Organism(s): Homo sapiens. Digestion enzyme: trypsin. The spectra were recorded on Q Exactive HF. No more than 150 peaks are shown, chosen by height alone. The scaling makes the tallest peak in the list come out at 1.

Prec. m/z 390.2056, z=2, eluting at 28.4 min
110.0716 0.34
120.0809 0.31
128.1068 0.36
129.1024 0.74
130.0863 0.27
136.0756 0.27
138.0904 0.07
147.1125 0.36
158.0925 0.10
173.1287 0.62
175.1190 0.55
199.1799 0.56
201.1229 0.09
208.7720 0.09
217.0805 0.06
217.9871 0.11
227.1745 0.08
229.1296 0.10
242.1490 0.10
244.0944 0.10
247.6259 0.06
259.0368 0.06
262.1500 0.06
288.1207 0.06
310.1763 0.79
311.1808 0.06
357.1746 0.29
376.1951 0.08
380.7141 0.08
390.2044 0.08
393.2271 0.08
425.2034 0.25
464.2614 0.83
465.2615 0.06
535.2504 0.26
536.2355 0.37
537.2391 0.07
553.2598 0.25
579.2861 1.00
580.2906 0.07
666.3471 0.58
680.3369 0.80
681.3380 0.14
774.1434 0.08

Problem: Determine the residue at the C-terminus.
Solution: R, arginine.

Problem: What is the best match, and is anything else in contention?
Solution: VTDAFAR (98%)

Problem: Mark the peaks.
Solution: y5 = 579.2861 | y4 = 464.2614 | y6 = 680.3369 | a2 = 173.1287 | y1 = 175.1190 | Imm-F = 120.0809 | y6 isotope = 681.3380 | y2-NH3 = 229.1296 | y1-NH3 = 158.0925 | b2 = 201.1229 | y3 = 393.2271 | y3-NH3 = 376.1951 | precursor++ = 390.2044 | y5 isotope = 580.2906 | int. TD = 217.0805 | y4 isotope = 465.2615 | int. TDA = 288.1207

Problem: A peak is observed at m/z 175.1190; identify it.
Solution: The identity of the m/z 175.1190 peak is y1: the last residue (R), charge 1+.